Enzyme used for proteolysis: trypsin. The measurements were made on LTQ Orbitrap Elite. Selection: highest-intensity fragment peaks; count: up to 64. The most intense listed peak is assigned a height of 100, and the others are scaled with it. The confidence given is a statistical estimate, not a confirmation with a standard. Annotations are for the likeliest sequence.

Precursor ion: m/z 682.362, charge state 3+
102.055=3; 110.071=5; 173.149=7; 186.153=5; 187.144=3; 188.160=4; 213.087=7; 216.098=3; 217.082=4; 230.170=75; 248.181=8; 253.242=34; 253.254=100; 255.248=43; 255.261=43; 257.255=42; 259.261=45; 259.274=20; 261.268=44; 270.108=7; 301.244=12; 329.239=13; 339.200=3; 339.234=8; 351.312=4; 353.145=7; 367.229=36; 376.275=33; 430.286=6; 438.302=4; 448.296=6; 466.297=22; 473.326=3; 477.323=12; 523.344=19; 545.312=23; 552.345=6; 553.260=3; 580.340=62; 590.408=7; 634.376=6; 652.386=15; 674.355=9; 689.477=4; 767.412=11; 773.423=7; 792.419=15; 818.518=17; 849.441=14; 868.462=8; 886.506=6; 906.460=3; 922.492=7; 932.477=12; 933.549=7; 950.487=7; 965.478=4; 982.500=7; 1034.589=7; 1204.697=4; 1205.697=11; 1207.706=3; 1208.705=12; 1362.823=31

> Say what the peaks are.
y1 +K(tmt)	376.28
y2 +F	523.34
y3 +E	652.39
y4 +D	767.41
y5 +T	868.46
y6 +N	982.50
b1 +(tmt)-H	367.23
b2 +V	466.30
b3 +N	580.34
b4++ +P	339.20
b5 +D	792.42
b6 +G	849.44
b7 +T	950.49
y3-H2O	634.38
y6-NH3	965.48
b7-H2O	932.48
a1	339.23
a2	438.30
a3	552.35
a7	922.49
int. PDG	270.11
imm(E)	102.06
imm(H)	110.07
tag ion	230.17

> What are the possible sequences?
(tmt)-HVNPDGTINTDEFK(tmt)
How sure: confident
Close rivals: none close